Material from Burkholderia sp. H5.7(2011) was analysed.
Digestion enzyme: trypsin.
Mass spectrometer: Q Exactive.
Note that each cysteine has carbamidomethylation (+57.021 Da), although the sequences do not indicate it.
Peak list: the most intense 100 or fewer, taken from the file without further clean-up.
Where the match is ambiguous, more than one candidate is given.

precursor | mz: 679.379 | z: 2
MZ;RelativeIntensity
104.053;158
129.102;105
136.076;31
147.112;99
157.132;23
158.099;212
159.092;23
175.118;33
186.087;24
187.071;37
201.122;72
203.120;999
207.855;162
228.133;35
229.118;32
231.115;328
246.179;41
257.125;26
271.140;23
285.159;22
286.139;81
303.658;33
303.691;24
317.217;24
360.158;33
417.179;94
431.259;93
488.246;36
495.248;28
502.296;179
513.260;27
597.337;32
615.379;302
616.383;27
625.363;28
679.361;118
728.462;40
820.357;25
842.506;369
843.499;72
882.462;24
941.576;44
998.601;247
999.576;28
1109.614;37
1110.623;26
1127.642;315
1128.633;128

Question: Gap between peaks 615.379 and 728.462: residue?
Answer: Between the peaks lies a gap of 113.083, matching leucine or isoleucine (L/I), for which the residue mass is 113.084.

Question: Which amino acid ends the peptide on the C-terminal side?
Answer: The residue is lysine (K).

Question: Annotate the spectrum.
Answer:
| m/z | ion |
|---|---|
| 147.11 | y1+ +K |
| 246.18 | y2+ +V |
| 317.22 | y3+ +A |
| 431.26 | y4+ +N |
| 502.30 | y5+ +A |
| 615.38 | y6+ +L |
| 728.46 | y7+ +I |
| 842.51 | y8+ +N |
| 941.58 | y9+ +V |
| 998.60 | y10+ +G |
| 1127.64 | y11+ +E |
| 231.12 | b2+ +MV |
| 360.16 | b3+ +E |
| 417.18 | b4+ +G |
| 129.10 | y1-H2O+ |
| 203.12 | a2+ |
| 186.09 | int(AN) |
| 187.07 | int(EG) |
| 201.12 | int(VE-CO) |
| 228.13 | int(NI) |
| 229.12 | int(VE) |
| 257.13 | int(ANA) |
| 271.14 | int(GVN) |
| 286.14 | int(VEG) |
| 104.05 | Imm-M |
| 616.38 | y6+ M+1 |

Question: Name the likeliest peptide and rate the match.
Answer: {"MVEGVNILANAVK": "99%"}

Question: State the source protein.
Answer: Chaperonin GroEL (groEL, Q9ZFE0, Burkholderia cepacia), residues 16 to 28; number of other genes with the same peptide: 3.